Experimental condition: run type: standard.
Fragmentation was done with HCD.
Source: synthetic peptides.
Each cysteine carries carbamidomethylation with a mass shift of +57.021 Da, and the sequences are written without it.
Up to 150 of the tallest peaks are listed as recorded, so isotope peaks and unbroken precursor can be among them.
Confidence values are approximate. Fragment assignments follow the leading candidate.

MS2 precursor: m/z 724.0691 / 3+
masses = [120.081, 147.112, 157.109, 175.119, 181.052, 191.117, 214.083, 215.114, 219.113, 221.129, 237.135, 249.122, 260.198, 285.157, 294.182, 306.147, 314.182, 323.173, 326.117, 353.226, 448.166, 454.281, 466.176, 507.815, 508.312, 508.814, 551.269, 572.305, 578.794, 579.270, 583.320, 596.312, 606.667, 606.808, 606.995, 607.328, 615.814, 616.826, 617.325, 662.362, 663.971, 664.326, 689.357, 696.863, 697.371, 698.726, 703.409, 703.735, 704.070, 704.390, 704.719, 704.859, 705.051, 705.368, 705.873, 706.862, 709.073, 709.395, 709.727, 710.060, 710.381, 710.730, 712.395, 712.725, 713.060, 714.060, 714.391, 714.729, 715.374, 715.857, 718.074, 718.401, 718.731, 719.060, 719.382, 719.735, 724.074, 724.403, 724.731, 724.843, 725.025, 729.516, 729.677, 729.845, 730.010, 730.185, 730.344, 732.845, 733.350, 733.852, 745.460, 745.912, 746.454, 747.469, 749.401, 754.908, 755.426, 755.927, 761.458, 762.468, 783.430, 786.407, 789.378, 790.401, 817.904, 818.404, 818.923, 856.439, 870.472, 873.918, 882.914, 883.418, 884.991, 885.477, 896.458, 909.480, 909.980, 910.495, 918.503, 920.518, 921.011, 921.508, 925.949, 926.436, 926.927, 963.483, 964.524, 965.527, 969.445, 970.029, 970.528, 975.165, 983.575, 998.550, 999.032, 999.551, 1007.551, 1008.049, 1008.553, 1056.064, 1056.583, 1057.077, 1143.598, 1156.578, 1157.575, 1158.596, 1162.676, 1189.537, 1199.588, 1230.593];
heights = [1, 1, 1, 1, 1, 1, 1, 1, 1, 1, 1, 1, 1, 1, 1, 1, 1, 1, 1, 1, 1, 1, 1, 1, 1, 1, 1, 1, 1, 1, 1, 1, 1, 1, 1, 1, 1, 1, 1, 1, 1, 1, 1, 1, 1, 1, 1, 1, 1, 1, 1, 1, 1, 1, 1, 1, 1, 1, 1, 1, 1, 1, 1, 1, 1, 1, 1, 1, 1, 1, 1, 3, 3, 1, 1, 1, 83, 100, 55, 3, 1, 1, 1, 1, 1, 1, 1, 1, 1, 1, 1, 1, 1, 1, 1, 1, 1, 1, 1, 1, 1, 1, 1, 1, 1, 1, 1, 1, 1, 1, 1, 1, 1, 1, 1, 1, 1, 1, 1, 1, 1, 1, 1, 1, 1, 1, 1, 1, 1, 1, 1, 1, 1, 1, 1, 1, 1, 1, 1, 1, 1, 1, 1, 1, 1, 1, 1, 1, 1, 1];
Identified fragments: 718.401 p-NH3^3+; 718.731 p-NH3^3+ isotope; 718.074 p-H2O^3+; 719.060 p-NH3^3+ 2nd isotope; 1008.049 y18^2+ isotope; 1007.551 y18^2+; 507.815 b9^2+; 157.109 y1-H2O; 1008.553 y18^2+ 2nd isotope; 1156.578 y10; 508.312 b9^2+ isotope; 909.480 y16^2+; 909.980 y16^2+ isotope; 999.032 y18-NH3^2+; 761.458 b7; 1157.575 y10 isotope; 175.119 y1; 998.550 b18^2+; 970.528 b17^2+ isotope; 754.908 b13^2+; 970.029 b17^2+; 705.368 y12^2+; 215.114 y2-NH3; 696.863 y12-NH3^2+; 294.182 int. PVP; 662.362 y6; 749.401 y7; 705.873 y12^2+ isotope; 120.081 imm F; 884.991 b15^2+; 314.182 y3-NH3; 237.135 b2-NH3; 762.468 b7 isotope; 578.794 y10^2+; 323.173 y6-NH3^2+; 353.226 b3; 508.814 b9^2+ 2nd isotope; 896.458 y8; 745.912 b13-H2O^2+
Peptide: RPVPPLTPRPYFSPYAVGR
Confidence in the match: 0.99
Competing matches: nothing close
Matched intensity: 6% | Order not fixed by the main ion series: P2-V3, P4-T7, P8-R9, P10-Y11, P14-Y15, A16-V17